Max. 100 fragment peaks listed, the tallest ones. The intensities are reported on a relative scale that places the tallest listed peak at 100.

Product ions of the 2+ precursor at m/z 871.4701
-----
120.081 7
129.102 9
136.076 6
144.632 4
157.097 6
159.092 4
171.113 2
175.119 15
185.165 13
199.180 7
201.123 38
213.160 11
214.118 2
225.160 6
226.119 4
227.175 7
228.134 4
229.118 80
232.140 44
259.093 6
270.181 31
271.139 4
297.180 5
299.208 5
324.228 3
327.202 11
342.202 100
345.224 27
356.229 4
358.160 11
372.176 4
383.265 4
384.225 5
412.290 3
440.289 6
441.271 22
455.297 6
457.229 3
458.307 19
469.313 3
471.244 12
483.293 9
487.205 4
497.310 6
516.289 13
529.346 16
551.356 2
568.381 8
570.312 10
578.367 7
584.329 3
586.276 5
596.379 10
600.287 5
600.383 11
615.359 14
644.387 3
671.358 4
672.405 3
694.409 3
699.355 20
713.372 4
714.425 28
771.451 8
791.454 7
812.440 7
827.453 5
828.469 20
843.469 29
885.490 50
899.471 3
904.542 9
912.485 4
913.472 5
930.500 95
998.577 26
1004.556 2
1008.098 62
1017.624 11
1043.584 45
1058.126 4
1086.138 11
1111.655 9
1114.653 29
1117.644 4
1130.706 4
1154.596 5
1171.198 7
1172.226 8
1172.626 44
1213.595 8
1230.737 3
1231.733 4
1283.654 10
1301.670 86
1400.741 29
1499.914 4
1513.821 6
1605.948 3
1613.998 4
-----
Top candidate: DILVEELSENAALLGR (almost certain)
Monoisotopic mass: 1740.9258 Da; Backbone bonds with an ion: 14 of 15; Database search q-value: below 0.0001; Source protein: Small ribosomal subunit protein bS1 (Pden_4458, A1BAH8); Residues: 166-181; Order taken from the database: D1-I2
What each peak is:
ion	m/z
y1+	175.12
y2+	232.14
y3+	345.22
y4+	458.31
y5+	529.35
y6+	600.38
y7+	714.43
y8+	843.47
y9+	930.50
y10+	1043.58
y11+	1172.63
y12+	1301.67
y13+	1400.74
y14+	1513.82
b2+	229.12
b3+	342.20
b4+	441.27
b5+	570.31
b6+	699.36
b7+	812.44
b8+	899.47
b11+	1213.60
y9-H2O+	912.49
y9-NH3+	913.47
y12-H2O+	1283.65
a2+	201.12
a6+	671.36
int. LG	171.11
int. LV-CO	185.17
int. IL-CO	199.18
int. LV	213.16
int. IL	227.18
int. EE	259.09
int. VEE	358.16
int. EEL	372.18
int. LVEE	471.24
Likely co-fragmented peptide: GVLLGGVPGVRPANVLIIGGGVVGAAAAR (3+, m/z 870.86): b2+ 157.10, b3+ 270.18, b4+ 383.27, b5+ 440.29, b6+ 497.31, y6+ 516.29, b7+ 596.38, y7+ 615.36, y9+ 771.45, y10+ 828.47, y11+ 885.49, y12+ 998.58, y13+ 1111.66, b16+ 1499.91, y18+ 1605.95

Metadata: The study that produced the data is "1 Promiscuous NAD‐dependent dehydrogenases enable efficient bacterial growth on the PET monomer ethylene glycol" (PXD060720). Sample origin: Paracoccus denitrificans SD1. The sample: material: cells. Peptides were produced with trypsin as the protease. Acquisition: HCD on Orbitrap Exploris 480.